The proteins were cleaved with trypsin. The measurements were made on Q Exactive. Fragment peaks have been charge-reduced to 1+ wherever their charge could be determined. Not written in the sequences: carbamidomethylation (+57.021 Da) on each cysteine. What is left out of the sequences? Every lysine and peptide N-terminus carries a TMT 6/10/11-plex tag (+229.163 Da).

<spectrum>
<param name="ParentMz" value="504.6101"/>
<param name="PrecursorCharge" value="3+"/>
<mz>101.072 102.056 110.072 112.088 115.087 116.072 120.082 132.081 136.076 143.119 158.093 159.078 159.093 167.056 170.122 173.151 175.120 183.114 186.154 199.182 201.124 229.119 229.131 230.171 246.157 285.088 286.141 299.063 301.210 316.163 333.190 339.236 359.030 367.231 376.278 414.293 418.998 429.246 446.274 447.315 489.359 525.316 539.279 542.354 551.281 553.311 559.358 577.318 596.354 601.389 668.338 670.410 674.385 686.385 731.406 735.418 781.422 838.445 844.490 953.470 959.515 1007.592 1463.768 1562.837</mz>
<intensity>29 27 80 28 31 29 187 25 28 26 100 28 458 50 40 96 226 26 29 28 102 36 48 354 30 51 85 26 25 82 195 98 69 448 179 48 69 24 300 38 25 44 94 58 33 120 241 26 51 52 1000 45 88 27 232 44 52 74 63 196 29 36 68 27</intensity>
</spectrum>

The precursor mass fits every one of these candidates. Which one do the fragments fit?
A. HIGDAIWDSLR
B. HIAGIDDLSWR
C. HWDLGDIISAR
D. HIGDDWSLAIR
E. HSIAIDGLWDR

The answer is C. b and y ions matched: 2 for A, 2 for B, 15 for C, 4 for D and 2 for E.

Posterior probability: 99%
Peak assignments:
y1	175.120
y2	246.157
y3	333.190
y4	446.274
y5	559.358
y6	674.385
y7	731.406
y8	844.490
y9	959.515
b1	367.231
b2	553.311
b3	668.338
b4	781.422
b5	838.445
b6	953.470
y1-NH3	158.093
y2-NH3	229.131
y3-NH3	316.163
y4-NH3	429.246
a1	339.236
a2	525.316
SA internal	159.078
IS-H2O internal	183.114
IS internal	201.124
DL internal	229.119
DLG internal	286.141
imm. H	110.072
imm. R-NH3	112.088
imm. W	159.093
intact tag	230.171